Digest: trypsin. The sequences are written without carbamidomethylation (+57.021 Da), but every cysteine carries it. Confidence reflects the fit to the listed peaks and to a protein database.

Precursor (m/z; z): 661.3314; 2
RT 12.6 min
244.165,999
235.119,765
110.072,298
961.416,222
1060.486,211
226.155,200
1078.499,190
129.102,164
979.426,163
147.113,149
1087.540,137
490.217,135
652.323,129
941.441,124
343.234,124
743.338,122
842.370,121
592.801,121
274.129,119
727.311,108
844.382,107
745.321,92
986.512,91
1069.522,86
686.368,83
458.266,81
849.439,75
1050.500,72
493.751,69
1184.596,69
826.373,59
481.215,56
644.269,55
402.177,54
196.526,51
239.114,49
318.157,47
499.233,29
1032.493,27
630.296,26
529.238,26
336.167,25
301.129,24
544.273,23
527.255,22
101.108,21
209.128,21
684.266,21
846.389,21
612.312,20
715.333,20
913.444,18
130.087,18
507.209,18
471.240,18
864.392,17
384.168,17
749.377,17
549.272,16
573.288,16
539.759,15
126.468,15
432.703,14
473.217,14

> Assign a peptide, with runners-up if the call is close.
{"HPTHYIDDVPK": 0.99}

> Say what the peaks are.
147.113 y1 +K, 244.165 y2 +P, 343.234 y3 +V, 458.266 y4 +D, 573.288 y5 +D, 686.368 y6 +I, 849.439 y7 +Y, 493.751 y8^2+ +H, 1087.540 y9 +T, 544.273 y9^2+, 1184.596 y10 +P, 592.801 y10^2+, 235.119 b2 +HP, 336.167 b3 +T, 749.377 b6 +HYI, 864.392 b7 +D, 432.703 b7^2+, 979.426 b8 +D, 490.217 b8^2+, 1078.499 b9 +V, 129.102 y1-H2O, 130.087 y1-NH3, 226.155 y2-H2O, 1069.522 y9-H2O, 318.157 b3-H2O, 846.389 b7-H2O, 961.416 b8-H2O, 481.215 b8-H2O^2+, 1060.486 b9-H2O, 1050.500 a9, 652.323 parent-H2O^2+, 239.114 TH internal, 301.129 HY internal, 384.168 THY-H2O internal, 402.177 THY internal, 499.233 PTHY internal, 507.209 YIDD internal, 529.238 HYID internal, 612.312 PTHYI internal, 101.108 Imm-K, 110.072 Imm-H

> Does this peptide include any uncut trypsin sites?
Missed sites: 0.